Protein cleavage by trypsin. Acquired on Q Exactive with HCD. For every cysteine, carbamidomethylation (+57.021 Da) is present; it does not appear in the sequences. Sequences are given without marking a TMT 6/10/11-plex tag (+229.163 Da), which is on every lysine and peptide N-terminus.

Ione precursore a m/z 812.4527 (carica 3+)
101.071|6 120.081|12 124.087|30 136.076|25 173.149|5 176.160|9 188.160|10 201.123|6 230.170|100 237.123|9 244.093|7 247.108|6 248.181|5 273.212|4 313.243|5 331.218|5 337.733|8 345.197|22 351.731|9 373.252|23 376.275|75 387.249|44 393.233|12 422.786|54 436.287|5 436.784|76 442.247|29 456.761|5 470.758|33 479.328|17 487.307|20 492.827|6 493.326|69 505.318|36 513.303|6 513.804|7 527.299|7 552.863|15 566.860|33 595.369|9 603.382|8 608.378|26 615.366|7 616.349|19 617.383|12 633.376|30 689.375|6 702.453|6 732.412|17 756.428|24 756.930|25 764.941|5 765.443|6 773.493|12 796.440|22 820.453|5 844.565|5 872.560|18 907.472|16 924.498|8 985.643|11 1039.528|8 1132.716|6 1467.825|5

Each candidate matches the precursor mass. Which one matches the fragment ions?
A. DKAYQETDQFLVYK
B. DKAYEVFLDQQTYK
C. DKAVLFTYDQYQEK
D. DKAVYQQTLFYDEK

Final answer: C, DKAVLFTYDQYQEK.

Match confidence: 0.99
Interpreted peaks: 101.071 [imm Q], 120.081 [imm F], 136.076 [imm Y], 230.170 [intact tag], 244.093 [int(DQ)], 345.197 [b1], 351.731 [b2^2+], 376.275 [y1], 387.249 [b3^2+], 436.784 [b4^2+], 487.307 [y2-H2O], 493.326 [b5^2+], 505.318 [y2], 566.860 [b6^2+], 608.378 [b7-H2O^2+], 615.366 [y3-H2O], 616.349 [y3-NH3], 617.383 [b7^2+], 633.376 [y3], 702.453 [b2], 756.428 [b9^2+], 756.930 [b9^2+ 13C], 773.493 [b3], 796.440 [y4], 820.453 [b10^2+], 844.565 [a4], 872.560 [b4], 907.472 [y5-NH3], 924.498 [y5], 985.643 [b5], 1039.528 [y6], 1132.716 [b6]